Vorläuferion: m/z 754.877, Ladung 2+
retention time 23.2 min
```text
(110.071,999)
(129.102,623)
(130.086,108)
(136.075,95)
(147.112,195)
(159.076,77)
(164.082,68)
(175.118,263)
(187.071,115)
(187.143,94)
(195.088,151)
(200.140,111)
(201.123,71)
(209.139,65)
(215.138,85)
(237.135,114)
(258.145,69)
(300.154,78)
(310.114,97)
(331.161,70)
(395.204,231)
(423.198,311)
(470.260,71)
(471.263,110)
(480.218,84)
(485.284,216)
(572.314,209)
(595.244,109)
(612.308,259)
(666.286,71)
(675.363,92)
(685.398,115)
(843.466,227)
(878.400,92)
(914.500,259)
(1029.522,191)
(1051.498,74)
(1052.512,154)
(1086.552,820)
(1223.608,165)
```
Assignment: N[+0.9840]AVHGDASALSPGGVR (confidence 95%)
Mods: deamidation on N1
Molecular formula: C62H101N21O23
Calculated monoisotopic mass: 1507.7379 Da
Matched intensity: 71%
Bonds covered: 10 of 15
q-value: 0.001
Explained peaks:
mz,ion
110.071,imm. H
159.076,a2
175.118,y1
187.071,b2
195.088,internal-HG
201.123,internal-LS
209.139,internal-VH-CO
237.135,internal-VH
258.145,a3
310.114,internal-HGD
395.204,a4
423.198,b4
480.218,b5
485.284,y5
572.314,y6
595.244,b6
612.308,y13^2
666.286,b7
685.398,y7
843.466,y9
914.500,y10
1029.522,y11
1086.552,y12
1223.608,y13

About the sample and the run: The sample originates from Prorocentrum donghaiense. Protease: trypsin. Acquisition details: instrument Q Exactive HF, fragmentation HCD.